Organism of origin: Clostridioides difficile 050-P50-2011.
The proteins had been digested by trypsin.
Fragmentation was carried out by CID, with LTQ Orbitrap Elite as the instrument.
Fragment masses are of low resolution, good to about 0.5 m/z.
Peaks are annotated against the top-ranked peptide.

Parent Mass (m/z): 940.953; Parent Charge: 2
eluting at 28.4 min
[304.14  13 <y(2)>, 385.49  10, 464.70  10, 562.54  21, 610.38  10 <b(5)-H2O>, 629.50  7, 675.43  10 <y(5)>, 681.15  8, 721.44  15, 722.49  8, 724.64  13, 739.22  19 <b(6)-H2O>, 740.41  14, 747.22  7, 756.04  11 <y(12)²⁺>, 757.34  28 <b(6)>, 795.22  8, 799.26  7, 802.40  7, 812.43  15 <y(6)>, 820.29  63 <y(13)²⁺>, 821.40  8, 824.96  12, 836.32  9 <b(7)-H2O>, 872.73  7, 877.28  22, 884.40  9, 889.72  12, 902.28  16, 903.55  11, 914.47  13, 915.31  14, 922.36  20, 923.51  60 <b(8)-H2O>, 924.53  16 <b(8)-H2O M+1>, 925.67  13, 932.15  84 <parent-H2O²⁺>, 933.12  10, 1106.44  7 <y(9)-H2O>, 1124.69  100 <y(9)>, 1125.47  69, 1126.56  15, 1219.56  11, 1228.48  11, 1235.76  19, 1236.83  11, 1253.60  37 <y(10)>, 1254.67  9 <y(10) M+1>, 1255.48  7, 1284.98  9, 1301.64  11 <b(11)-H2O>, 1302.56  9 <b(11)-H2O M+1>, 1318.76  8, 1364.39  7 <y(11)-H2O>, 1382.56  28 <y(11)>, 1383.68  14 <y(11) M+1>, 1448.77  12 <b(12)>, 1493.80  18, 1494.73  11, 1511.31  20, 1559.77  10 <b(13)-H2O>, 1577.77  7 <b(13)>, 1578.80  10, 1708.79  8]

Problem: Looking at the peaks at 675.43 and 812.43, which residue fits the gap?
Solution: The difference is 137.00, which corresponds to histidine (H), residue mass 137.06.

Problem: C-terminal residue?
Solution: R = arginine.

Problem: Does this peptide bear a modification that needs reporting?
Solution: No reportable modification.

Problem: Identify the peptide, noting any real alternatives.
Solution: EIKQEEPSQHIEEER (prob. 0.99)

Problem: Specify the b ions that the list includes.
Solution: b6, b12 and b13.

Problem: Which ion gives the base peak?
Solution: The ion observed at m/z 1124.69 is y(9). It represents the last 9 residues (PSQHIEEER), charge 1+.